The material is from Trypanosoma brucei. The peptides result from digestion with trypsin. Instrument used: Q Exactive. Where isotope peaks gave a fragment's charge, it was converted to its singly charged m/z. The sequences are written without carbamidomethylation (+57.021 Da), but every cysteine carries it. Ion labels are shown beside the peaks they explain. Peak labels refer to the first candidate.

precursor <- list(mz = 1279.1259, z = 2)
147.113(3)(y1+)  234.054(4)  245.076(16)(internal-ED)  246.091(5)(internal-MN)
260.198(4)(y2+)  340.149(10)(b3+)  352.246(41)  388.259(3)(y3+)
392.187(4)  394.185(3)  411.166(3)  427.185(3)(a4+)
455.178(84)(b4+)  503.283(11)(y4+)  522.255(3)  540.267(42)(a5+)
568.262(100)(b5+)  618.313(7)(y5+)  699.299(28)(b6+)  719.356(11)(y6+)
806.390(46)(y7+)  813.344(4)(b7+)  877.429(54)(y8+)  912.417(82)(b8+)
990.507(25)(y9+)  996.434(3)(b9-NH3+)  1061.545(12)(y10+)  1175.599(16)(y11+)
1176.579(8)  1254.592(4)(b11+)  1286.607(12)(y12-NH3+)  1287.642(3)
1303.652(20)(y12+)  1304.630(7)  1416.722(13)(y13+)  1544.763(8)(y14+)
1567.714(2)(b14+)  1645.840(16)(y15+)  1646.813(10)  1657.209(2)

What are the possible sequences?
#1 (pyro)-QVEDIMNVTQIQNALASTDDQIK (prob. 99%)

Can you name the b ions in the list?
b3, b4, b5, b6, b7, b8, b11 and b14.

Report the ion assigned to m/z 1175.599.
That peak, m/z 1175.599, is y11+: the last 11 residues (NALASTDDQIK), charge 1+.

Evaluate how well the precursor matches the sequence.
The calculated m/z is 1279.1262, so the error is -0.2 ppm.